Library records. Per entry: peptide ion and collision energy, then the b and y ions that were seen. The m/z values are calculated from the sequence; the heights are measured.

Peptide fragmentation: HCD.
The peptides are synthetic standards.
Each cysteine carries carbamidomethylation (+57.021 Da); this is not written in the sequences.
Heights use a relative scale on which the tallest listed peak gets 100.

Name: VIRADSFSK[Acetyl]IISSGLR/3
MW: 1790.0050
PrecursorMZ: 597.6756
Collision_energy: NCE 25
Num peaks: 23
175.119 3 y(1)+
316.690 7 y(6)++
345.224 11 y(3)+
373.232 3 y(7)++
432.257 22 y(4)+
458.285 5 y(8)++
501.801 6 y(9)++
519.289 75 y(5)+
523.785 35 b(9)++
555.325 3 b(5)+
580.327 25 b(10)++
632.373 100 y(6)+
636.869 6 b(11)++
642.357 4 b(6)+
680.385 6 b(12)++
745.457 47 y(7)+
789.425 42 b(7)+
789.934 11 y(14)++
876.457 12 b(8)+
915.562 5 y(8)+
1002.594 3 y(9)+
1046.563 51 b(9)+
1159.647 24 b(10)+

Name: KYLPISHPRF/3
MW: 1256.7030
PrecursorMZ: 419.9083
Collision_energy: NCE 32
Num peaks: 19
166.086 5 y(1)+
210.124 1 y(3)++
278.653 8 y(4)++
292.166 4 b(2)+
322.169 8 y(5)++
378.711 6 y(6)++
405.250 18 b(3)+
419.240 100 y(3)+
420.242 25 b(7)++
427.238 91 y(7)++
483.780 11 y(8)++
502.302 10 b(4)+
556.299 28 y(4)+
565.311 1 y(9)++
615.386 4 b(5)+
643.331 95 y(5)+
702.419 5 b(6)+
756.415 26 y(6)+
853.468 60 y(7)+

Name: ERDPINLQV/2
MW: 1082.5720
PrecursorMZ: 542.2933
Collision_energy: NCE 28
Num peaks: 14
118.086 6 y(1)+
246.145 18 y(2)+
286.151 3 b(2)+
306.161 1 b(5)++
359.229 4 y(3)+
363.182 19 b(6)++
401.178 8 b(3)+
419.725 21 b(7)++
483.754 3 b(8)++
498.231 5 b(4)+
611.315 41 b(5)+
725.358 100 b(6)+
838.442 52 b(7)+
966.500 12 b(8)+

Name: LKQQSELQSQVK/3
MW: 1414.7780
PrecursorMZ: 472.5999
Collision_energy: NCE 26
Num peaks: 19
147.113 20 y(1)+
242.186 15 b(2)+
246.181 15 y(2)+
295.169 5 y(5)++
351.711 15 y(6)++
357.693 15 b(6)++
370.245 5 b(3)+
374.240 5 y(3)+
414.235 10 b(7)++
461.272 100 y(4)+
498.303 5 b(4)+
585.336 5 b(5)+
589.330 95 y(5)+
651.854 25 y(11)++
702.414 65 y(6)+
714.378 45 b(6)+
827.462 10 b(7)+
831.457 10 y(7)+
918.489 5 y(8)+